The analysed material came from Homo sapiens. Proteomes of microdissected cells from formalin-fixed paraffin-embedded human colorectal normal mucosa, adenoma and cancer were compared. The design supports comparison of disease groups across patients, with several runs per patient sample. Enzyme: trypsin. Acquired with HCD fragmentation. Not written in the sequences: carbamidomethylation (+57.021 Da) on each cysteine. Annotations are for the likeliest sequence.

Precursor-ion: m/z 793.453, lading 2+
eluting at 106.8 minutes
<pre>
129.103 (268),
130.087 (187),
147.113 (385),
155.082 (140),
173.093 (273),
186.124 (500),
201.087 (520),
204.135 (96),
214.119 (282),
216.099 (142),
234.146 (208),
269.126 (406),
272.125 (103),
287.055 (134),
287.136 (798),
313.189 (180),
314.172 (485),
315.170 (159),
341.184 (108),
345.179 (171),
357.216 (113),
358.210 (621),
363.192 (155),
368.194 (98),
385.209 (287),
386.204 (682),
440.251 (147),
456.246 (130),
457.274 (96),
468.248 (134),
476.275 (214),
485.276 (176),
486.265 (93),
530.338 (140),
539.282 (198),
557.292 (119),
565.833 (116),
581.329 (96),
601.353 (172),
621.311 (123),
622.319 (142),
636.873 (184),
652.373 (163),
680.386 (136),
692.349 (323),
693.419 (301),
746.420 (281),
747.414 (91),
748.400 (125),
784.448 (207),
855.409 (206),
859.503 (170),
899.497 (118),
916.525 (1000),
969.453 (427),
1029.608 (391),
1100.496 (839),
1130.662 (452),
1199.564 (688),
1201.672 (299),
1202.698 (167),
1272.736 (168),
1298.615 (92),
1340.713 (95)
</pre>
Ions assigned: 129.103 y1-H2O; 130.087 y1-NH3; 147.113 y1; 173.093 a2; 201.087 b2; 314.172 b3; 357.216 y3-NH3; 385.209 b4; 456.246 b5; 530.338 y4; 539.282 b6-H2O; 557.292 b6; 565.833 y10²⁺; 601.353 y11²⁺; 636.873 y12²⁺; 652.373 b7-H2O; 693.419 y13²⁺; 746.420 y6; 784.448 prec-H2O²⁺; 859.503 y7; 899.497 y8-NH3; 916.525 y8; 1029.608 y9; 1130.662 y10; 1272.736 y12; 1340.713 b13
Possible peptides: {"AELAATLGLSERQVK": 0.99}
Modifications: none; Matched intensity: 42%; Bond coverage: 11 of 14; Protein match: Homeobox protein CDX-2 (CDX2, Q99626); Order taken from the database: A1-E2, S10-E11, R12-Q13